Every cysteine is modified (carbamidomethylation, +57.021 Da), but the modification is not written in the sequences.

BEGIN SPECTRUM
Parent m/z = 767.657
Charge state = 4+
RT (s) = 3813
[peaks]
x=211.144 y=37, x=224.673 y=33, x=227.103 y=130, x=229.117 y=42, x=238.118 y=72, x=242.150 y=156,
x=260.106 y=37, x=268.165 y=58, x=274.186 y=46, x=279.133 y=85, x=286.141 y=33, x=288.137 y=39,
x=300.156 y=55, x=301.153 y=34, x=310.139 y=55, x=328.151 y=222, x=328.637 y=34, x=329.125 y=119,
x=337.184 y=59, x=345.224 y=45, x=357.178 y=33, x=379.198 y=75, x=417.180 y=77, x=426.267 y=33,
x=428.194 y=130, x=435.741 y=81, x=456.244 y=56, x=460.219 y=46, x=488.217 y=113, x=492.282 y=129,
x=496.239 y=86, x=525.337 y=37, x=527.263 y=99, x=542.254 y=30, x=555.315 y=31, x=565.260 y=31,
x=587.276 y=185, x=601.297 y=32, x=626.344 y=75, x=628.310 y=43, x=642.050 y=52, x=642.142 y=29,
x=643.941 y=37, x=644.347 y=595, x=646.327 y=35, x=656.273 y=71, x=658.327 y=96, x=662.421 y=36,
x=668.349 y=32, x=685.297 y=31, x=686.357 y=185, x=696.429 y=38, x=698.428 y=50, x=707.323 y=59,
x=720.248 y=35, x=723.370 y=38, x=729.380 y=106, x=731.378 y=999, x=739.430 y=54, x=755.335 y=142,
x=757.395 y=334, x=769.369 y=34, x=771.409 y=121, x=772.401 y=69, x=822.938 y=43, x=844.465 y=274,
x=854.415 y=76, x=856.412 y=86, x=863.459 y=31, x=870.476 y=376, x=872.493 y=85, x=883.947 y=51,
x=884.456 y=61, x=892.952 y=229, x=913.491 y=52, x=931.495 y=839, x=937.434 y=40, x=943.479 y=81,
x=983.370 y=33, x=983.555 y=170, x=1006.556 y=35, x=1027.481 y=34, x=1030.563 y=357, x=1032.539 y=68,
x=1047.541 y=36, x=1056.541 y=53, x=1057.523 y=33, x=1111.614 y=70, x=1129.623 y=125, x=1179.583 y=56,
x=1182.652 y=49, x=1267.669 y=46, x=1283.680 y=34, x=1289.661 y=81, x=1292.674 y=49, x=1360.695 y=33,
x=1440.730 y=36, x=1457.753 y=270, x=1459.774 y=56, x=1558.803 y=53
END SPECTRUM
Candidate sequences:
#1 MGVEAVVALLQATPETPACVVSLSGNQAVR	very strong, 99%
Modified residues: only the fixed ones
Molecular formula: C131H223N37O43S2
Explained intensity: 70%
Residues the ladder does not order: M1-V3, P14-E15, G25-Q27, V29-R30
Peak assignments:
| m/z | ion |
|---|---|
| 227.10 | internal PE |
| 229.12 | internal VE |
| 242.15 | internal LQ |
| 260.11 | internal CV |
| 274.19 | y2 |
| 286.14 | internal GVE |
| 288.14 | b3 |
| 300.16 | internal VEA |
| 310.14 | internal TPE-H2O |
| 328.15 | internal TPE |
| 329.13 | internal PAC |
| 345.22 | y3 |
| 357.18 | internal GVEA |
| 417.18 | b4 |
| 428.19 | internal PACV |
| 460.22 | a5 |
| 488.22 | b5 |
| 496.24 | internal PETPA |
| 527.26 | internal PACVV |
| 644.35 | y6 |
| 656.27 | internal PETPAC |
| 668.35 | b7-H2O |
| 686.36 | b7 |
| 729.38 | y14++ |
| 731.38 | y7 |
| 757.40 | b8 |
| 844.47 | y8 |
| 870.48 | b9 |
| 883.95 | y17-H2O++ |
| 884.46 | y17-H2O++ isotope |
| 892.95 | y17++ |
| 913.49 | y9-H2O |
| 931.50 | y9 |
| 943.48 | y18++ |
| 983.56 | b10 |
| 1030.56 | y10 |
| 1111.61 | b11 |
| 1129.62 | y11 |
| 1182.65 | b12 |
| 1289.66 | y12 |
| 1360.70 | y13 |
| 1440.73 | y14-NH3 |
| 1457.75 | y14 |
| 1459.77 | y29-H2O++ |
| 1558.80 | y15 |

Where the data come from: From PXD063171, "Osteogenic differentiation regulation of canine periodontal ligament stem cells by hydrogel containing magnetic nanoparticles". The material is from Canis lupus lupus. Proteins extracted in urea/TEAB with protease inhibitor (EasyPep kit), reduced with TCEP, alkylated with iodoacetamide, digested 3 h, cleaned up, dried and resuspended in 0.1% formic acid; analysed on a Q Exactive. The digesting enzyme was trypsin. The data come from Q Exactive.